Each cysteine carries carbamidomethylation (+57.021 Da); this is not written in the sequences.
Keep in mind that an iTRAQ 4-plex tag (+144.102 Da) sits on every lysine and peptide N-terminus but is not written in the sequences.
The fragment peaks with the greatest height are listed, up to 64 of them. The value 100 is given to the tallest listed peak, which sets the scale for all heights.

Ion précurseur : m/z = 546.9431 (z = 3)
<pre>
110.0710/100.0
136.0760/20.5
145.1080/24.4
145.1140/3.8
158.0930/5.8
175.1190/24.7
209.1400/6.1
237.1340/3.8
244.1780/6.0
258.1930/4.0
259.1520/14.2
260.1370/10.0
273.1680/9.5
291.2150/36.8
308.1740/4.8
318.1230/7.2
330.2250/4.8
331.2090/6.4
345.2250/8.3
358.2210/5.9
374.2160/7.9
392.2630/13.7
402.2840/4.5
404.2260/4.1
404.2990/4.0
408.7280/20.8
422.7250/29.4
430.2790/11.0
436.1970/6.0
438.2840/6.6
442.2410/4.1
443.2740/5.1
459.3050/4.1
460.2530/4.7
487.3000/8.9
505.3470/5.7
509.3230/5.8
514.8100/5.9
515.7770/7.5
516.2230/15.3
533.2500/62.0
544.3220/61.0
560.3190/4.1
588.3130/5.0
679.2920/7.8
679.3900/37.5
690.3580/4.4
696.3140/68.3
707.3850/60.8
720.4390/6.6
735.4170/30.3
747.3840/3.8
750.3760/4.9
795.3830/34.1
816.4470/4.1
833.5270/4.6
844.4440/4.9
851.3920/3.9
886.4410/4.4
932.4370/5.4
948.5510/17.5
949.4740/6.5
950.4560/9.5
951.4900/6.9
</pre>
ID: QTLGYHVYPTCR (almost certain, 99%)
Mods: only the fixed ones | Monoisotopic mass: 1637.8106 Da | Error: -1.9 ppm | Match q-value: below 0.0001 | Taxon: Mus musculus | Observed mass: 1637.807 Da | Stretches of unproven order: T10-C11
Peak assignments:
<pre>
110.0710/100.0 (H immonium)
136.0760/20.5 (Y immonium)
145.1080/24.4 (intact tag)
145.1140/3.8 (unknown)
158.0930/5.8 (y1-NH3)
175.1190/24.7 (y1)
209.1400/6.1 (int. HV-CO)
237.1340/3.8 (int. HV)
244.1780/6.0 (unknown)
258.1930/4.0 (unknown)
259.1520/14.2 (unknown)
260.1370/10.0 (unknown)
273.1680/9.5 (b1)
291.2150/36.8 (unknown)
308.1740/4.8 (unknown)
318.1230/7.2 (y2-NH3)
330.2250/4.8 (unknown)
331.2090/6.4 (unknown)
345.2250/8.3 (unknown)
358.2210/5.9 (unknown)
374.2160/7.9 (b2)
392.2630/13.7 (unknown)
402.2840/4.5 (unknown)
404.2260/4.1 (unknown)
404.2990/4.0 (unknown)
408.7280/20.8 (unknown)
422.7250/29.4 (b6 2+)
430.2790/11.0 (unknown)
436.1970/6.0 (y3)
438.2840/6.6 (unknown)
442.2410/4.1 (unknown)
443.2740/5.1 (unknown)
459.3050/4.1 (a3)
460.2530/4.7 (unknown)
487.3000/8.9 (b3)
505.3470/5.7 (unknown)
509.3230/5.8 (unknown)
514.8100/5.9 (unknown)
515.7770/7.5 (unknown)
516.2230/15.3 (y4-NH3)
533.2500/62.0 (y4)
544.3220/61.0 (b4)
560.3190/4.1 (unknown)
588.3130/5.0 (unknown)
679.2920/7.8 (y5-NH3)
679.3900/37.5 (a5)
690.3580/4.4 (b5-NH3)
696.3140/68.3 (y5)
707.3850/60.8 (b5)
720.4390/6.6 (unknown)
735.4170/30.3 (unknown)
747.3840/3.8 (unknown)
750.3760/4.9 (unknown)
795.3830/34.1 (y6)
816.4470/4.1 (a6)
833.5270/4.6 (unknown)
844.4440/4.9 (b6)
851.3920/3.9 (unknown)
886.4410/4.4 (unknown)
932.4370/5.4 (y7)
948.5510/17.5 (unknown)
949.4740/6.5 (unknown)
950.4560/9.5 (unknown)
951.4900/6.9 (unknown)
</pre>

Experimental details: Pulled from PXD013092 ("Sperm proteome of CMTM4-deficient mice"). Source species: Mus musculus. The protease here was trypsin. The peptides were measured on Q Exactive.